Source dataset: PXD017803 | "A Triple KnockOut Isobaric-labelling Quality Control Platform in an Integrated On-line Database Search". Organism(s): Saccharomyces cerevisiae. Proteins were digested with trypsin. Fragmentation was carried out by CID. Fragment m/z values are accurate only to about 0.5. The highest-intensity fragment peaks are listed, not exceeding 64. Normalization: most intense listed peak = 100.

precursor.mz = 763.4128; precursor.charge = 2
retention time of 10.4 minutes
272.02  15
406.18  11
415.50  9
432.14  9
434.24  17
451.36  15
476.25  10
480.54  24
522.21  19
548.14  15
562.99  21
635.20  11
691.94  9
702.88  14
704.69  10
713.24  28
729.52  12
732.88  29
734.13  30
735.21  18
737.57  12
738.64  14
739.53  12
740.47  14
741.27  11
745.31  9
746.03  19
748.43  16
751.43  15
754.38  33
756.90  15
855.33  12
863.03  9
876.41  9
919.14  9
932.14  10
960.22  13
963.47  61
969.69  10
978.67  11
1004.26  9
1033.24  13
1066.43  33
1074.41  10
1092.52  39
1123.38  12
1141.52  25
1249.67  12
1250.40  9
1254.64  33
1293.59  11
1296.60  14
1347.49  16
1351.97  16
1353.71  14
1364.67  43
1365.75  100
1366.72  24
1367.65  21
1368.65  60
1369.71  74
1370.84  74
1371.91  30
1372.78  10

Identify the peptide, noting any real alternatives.
(itraq8)-EESQSIYIPR (prob. 0.99)

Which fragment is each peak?
- 272.02: y2
- 406.18: a1
- 434.24: b1
- 748.43: y6
- 754.38: p-H2O^2+
- 876.41: y7
- 963.47: y8
- 1092.52: y9
- 1141.52: b7
- 1254.64: b8

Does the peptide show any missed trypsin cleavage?
No site was missed.

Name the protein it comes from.
V-type proton ATPase catalytic subunit A (VMA1, P17255), residues 118 to 127.

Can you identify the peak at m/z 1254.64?
The ion b8 accounts for m/z 1254.64: the first 8 residues (EESQSIYI), charge 1+.

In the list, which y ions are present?
y2, y6, y7, y8 and y9.